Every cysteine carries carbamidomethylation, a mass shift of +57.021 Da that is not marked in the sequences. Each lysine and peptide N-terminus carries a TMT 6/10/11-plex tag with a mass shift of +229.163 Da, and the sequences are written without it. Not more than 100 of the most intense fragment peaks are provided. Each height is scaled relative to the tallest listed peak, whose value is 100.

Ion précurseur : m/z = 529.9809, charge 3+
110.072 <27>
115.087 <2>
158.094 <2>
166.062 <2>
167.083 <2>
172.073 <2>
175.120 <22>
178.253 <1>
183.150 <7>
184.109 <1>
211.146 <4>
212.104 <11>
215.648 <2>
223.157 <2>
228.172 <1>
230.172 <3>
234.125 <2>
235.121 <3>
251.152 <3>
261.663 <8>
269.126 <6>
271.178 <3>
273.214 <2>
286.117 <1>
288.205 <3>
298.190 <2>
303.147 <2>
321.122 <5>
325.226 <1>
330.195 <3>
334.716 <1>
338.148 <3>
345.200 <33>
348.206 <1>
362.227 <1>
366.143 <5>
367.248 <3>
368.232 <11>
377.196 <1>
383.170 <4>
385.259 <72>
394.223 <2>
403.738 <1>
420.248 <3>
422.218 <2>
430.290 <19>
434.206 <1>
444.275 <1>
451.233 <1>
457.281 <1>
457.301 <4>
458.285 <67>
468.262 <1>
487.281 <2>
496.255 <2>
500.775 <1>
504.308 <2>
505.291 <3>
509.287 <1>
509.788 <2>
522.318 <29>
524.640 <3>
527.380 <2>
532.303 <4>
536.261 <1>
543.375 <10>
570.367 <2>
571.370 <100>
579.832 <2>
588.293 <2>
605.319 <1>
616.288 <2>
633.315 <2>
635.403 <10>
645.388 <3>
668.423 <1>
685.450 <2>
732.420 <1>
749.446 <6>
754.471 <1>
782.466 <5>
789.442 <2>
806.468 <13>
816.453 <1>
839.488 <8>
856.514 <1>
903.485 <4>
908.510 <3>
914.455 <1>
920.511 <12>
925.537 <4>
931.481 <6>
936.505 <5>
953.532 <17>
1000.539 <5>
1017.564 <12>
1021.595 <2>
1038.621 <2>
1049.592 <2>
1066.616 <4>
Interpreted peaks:
175.12: y1 +R
288.21: y2 +I
385.26: y3 +P
522.32: y4 +H
261.66: y4^2+
635.40: y5 +L
749.45: y6 +N
806.47: y7 +G
403.74: y7^2+
920.51: y8 +N
1017.56: y9 +P
509.29: y9^2+
345.20: b1 +D
458.29: b2 +I
571.37: b3 +L
668.42: b4 +P
782.47: b5 +N
839.49: b6 +G
953.53: b7 +N
1066.62: b8 +L
158.09: y1-NH3
271.18: y2-NH3
367.25: y3-H2O
368.23: y3-NH3
504.31: y4-H2O
505.29: y4-NH3
732.42: y6-NH3
789.44: y7-NH3
903.49: y8-NH3
1000.54: y9-NH3
500.78: y9-NH3^2+
936.51: b7-NH3
1049.59: b8-NH3
430.29: a2
543.38: a3
754.47: a5
925.54: a7
1038.62: a8
172.07: internal NG
183.15: internal LP-CO
184.11: internal PN-CO
211.15: internal LP
212.10: internal PN
223.16: internal LH-CO
235.12: internal HP
251.15: internal LH
269.13: internal PNG
286.12: internal NGN
348.21: internal LHP
383.17: internal PNGN
422.22: internal GNLH
496.26: internal PNGNL
633.32: internal PNGNLH
110.07: imm H
230.17: cleaved tag
509.79: y9^2+ M+1
Top hit: DILPNGNLHPIR
P(correct): 99%
Modifications: only the fixed ones
Molecular formula: C68[13C]4H119N20[15N]O19
Error: +7.1 ppm
Explained intensity: 87%
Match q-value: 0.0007

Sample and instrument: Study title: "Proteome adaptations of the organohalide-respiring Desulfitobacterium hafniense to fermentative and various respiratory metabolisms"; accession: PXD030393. Biological source: Desulfitobacterium hafniense DCB-2. Sample details: strain: DCB-2; material: cells; extract: OFF-Gel peptide fraction; fraction: 10. Protein cleavage by trypsin. Peptides were fragmented with HCD and the spectra were recorded on Orbitrap Fusion Lumos.